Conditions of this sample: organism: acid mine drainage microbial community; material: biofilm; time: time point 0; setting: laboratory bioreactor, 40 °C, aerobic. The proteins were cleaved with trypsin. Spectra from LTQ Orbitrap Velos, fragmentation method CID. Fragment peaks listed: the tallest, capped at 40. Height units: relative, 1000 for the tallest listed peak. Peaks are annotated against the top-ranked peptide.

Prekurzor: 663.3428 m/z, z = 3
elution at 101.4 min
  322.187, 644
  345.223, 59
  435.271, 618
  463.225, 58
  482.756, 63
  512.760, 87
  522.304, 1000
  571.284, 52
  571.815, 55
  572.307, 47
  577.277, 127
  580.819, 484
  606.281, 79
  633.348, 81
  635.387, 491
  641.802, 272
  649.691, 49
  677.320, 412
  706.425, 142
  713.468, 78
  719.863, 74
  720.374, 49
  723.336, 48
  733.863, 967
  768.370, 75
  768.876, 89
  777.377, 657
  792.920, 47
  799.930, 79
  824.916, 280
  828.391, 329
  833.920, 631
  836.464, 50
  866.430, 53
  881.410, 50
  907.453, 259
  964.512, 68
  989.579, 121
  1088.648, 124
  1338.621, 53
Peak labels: 322.187 is y2, 435.271 is y3, 463.225 is b8++, 482.756 is y8++, 512.760 is b9++, 522.304 is y4, 571.815 is y10-H2O++, 572.307 is y10-NH3++, 577.277 is b10++, 580.819 is y10++, 635.387 is y5, 641.802 is b11++, 677.320 is b12++, 706.425 is y6, 733.863 is b13++, 768.370 is b14-H2O++, 768.876 is b14-H2O++ 13C, 777.377 is b14++, 824.916 is b15-H2O++, 828.391 is b7, 833.920 is b15++, 866.430 is y15++, 907.453 is b16++, 964.512 is y8
Leading candidate: KQPEMDVPVEEALSLFR
Match probability: 0.99
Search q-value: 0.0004 | Precursor neutral mass: 1987.007 Da